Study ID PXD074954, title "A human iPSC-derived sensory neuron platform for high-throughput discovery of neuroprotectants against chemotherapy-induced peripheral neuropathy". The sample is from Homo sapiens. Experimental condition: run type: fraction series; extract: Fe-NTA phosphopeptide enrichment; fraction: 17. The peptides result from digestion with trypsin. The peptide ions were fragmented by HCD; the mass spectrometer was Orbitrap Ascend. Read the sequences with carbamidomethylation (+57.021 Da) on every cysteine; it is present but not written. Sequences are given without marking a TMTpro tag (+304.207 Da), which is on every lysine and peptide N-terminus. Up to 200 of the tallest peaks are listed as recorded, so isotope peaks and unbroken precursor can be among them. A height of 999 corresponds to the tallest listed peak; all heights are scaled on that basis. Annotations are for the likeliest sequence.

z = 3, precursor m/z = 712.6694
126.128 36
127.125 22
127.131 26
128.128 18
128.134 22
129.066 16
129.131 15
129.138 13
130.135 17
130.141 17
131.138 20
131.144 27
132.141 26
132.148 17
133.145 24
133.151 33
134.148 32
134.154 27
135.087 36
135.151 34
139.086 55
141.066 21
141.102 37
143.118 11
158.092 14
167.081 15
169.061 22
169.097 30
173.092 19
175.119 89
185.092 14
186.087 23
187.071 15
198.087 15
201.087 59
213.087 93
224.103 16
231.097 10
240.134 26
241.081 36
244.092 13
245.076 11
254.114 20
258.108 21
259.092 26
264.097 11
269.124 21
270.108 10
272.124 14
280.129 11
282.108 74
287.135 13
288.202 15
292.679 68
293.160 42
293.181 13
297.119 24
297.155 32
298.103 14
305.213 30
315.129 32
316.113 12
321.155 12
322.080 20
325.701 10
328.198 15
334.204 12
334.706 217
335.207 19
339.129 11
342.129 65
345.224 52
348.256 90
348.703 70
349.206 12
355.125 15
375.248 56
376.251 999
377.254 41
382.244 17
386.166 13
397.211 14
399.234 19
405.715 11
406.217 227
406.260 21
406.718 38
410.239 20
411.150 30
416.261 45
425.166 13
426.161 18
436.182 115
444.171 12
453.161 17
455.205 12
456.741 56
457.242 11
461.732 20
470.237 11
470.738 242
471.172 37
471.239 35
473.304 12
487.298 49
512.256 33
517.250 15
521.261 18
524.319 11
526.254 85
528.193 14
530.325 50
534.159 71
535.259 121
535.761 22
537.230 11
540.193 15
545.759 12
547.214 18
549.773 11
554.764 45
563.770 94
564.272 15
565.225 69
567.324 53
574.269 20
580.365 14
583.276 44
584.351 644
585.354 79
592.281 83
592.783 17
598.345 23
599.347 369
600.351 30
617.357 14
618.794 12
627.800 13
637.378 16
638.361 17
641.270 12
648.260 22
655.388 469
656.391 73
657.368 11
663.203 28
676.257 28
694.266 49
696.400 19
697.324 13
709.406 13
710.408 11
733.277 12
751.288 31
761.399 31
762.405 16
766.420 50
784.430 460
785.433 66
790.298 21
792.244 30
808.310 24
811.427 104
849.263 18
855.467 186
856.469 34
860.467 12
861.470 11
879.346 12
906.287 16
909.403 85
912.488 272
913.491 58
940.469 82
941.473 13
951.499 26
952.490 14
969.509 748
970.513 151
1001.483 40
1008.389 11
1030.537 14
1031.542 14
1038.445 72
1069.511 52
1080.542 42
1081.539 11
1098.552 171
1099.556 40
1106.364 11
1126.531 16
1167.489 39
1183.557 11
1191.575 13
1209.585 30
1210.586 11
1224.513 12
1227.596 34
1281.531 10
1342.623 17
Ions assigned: 126.128 = tag reporter | 127.125 = tag reporter | 127.131 = tag reporter | 128.128 = tag reporter | 128.134 = tag reporter | 129.066 = GA internal | 129.131 = tag reporter | 129.138 = tag reporter | 130.135 = tag reporter | 130.141 = tag reporter | 131.138 = tag reporter | 131.144 = tag reporter | 132.141 = tag reporter | 132.148 = tag reporter | 133.145 = tag reporter | 133.151 = tag reporter | 134.148 = tag reporter | 134.154 = tag reporter | 135.151 = tag reporter | 141.102 = AP-CO internal | 158.092 = y1-NH3 | 169.061 = EG-H2O internal | 169.097 = AP internal | 173.092 = AE-CO internal | 175.119 = y1 | 185.092 = PD-CO internal | 186.087 = GGA internal | 187.071 = EG internal | 201.087 = AE internal | 213.087 = PD internal | 231.097 = EE-CO internal | 240.134 = APA internal | 241.081 = EE-H2O internal | 244.092 = EGG internal | 245.076 = DE internal | 254.114 = AEA-H2O internal | 258.108 = GAE internal | 259.092 = EE internal | 272.124 = AEA internal | 288.202 = y2 | 292.679 = y6(2+) | 293.181 = y6(2+) iso1 | 297.155 = PAAG internal | 298.103 = EEG-H2O internal | 305.213 = cleaved tag | 315.129 = EGGA internal | 316.113 = EEG internal | 322.080 = PGS(ph) internal | 328.198 = y7(2+) | 342.129 = PDE internal | 345.224 = y3 | 348.256 = a1 | 376.251 = b1 | 377.254 = b1 iso1 | 399.234 = y4-NH3 | 410.239 = PAAGI internal | 416.261 = y4 | 471.172 = PDEE internal | 473.304 = b2 | 487.298 = y5 | 528.193 = PDEEG internal | 530.325 = b3 | 534.159 = PGS(ph)PD internal | 567.324 = y6-NH3 | 584.351 = y6 | 585.354 = y6 iso1 | 599.347 = b4-H3PO4 | 600.351 = b4-H3PO4 iso1 | 638.361 = y7-NH3 | 655.388 = y7 | 656.391 = y7 iso1 | 663.203 = PGS(ph)PDE internal | 696.400 = b5-H3PO4 | 697.324 = b4 | 766.420 = y8-H2O | 784.430 = y8 | 785.433 = y8 iso1 | 811.427 = b6-H3PO4 | 855.467 = y9 | 856.469 = y9 iso1 | 909.403 = b6 | 912.488 = y10 | 913.491 = y10 iso1 | 940.469 = b7-H3PO4 | 941.473 = b7-H3PO4 iso1 | 951.499 = y11-H2O | 952.490 = y11-NH3 | 969.509 = y11 | 970.513 = y11 iso1 | 1038.445 = b7 | 1069.511 = b8-H3PO4 | 1080.542 = y12-H2O | 1081.539 = y12-H2O iso1 | 1098.552 = y12 | 1099.556 = y12 iso1 | 1126.531 = b9-H3PO4 | 1167.489 = b8 | 1183.557 = b10-H3PO4 | 1209.585 = y13-H2O | 1210.586 = y13-H2O iso1 | 1224.513 = b9 | 1227.596 = y13 | 1281.531 = b10 | 1342.623 = y14
Best match: APGS(ph)PDEEGGAEAPAAGIR (99%)
Mass error: +0.3 ppm
Bond coverage: 18 of 18
Source protein: Synemin (SYNM, O15061)
Location: 1046-1064
Taxon: Homo sapiens
Precursor neutral mass: 2134.986 Da
Peptide ends: one end was not made by the enzyme
Order taken from the database: none